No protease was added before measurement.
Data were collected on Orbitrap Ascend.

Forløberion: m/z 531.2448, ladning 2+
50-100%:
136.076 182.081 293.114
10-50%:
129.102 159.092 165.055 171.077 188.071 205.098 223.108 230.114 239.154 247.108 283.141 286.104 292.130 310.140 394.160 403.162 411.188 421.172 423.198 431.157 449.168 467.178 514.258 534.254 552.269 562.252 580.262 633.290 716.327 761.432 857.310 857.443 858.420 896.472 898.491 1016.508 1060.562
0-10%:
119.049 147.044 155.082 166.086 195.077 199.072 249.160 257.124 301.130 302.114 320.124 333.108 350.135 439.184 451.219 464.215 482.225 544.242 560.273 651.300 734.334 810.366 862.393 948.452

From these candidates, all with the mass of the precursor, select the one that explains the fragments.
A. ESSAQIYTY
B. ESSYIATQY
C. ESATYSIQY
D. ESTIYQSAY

Option B.

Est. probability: 0.99
Identified fragments:
- imm Y, 136.076
- y1, 182.081
- b2-18, 199.072
- int(TQ), 230.114
- b3-18, 286.104
- y2-18, 292.130
- y2-17, 293.114
- y2, 310.140
- y3-17, 394.160
- y3, 411.188
- a4, 439.184
- b4-18, 449.168
- int(SSYI), 451.219
- y4-18, 464.215
- b4, 467.178
- y4, 482.225
- a5, 552.269
- b5-18, 562.252
- b5, 580.262
- b6-18, 633.290
- b6, 651.300
- b7-18, 734.334
- b8-18, 862.393